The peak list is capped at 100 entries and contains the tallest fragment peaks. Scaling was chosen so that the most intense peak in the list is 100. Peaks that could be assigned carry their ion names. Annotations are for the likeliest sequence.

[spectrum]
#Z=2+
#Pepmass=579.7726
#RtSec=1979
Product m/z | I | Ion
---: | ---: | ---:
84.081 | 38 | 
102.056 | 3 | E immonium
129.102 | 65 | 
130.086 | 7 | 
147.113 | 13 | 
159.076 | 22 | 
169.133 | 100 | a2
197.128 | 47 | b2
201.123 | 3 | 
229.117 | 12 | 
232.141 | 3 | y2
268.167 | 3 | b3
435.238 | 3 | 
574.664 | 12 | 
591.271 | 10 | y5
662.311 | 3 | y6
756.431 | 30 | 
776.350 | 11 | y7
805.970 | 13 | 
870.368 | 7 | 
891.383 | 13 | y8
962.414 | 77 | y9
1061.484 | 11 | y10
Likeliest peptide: PVADNATEEGR [almost certain]
Molecular formula: C46H75N15O20; Theoretical neutral mass: 1157.5313 Da; Mass error: -0.5 ppm; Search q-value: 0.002; From protein: Outer membrane porin F (oprF, Q88L46); Protein's organism: Pseudomonas putida; Precursor neutral mass: 1157.531 Da

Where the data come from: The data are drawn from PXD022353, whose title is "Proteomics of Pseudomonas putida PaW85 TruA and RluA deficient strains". This sample is of Pseudomonas putida KT2440 origin. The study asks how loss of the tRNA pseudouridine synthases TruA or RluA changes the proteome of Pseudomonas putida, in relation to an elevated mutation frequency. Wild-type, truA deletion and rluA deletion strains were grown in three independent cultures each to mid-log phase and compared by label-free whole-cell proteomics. Experimental condition: strain: PaW85 (KT2440 isogenic); material: whole cells; genotype: truA deletion; medium: M9 glucose + casamino acids; time: mid-log phase. Digestion enzyme: trypsin. The instrument was LTQ Orbitrap XL.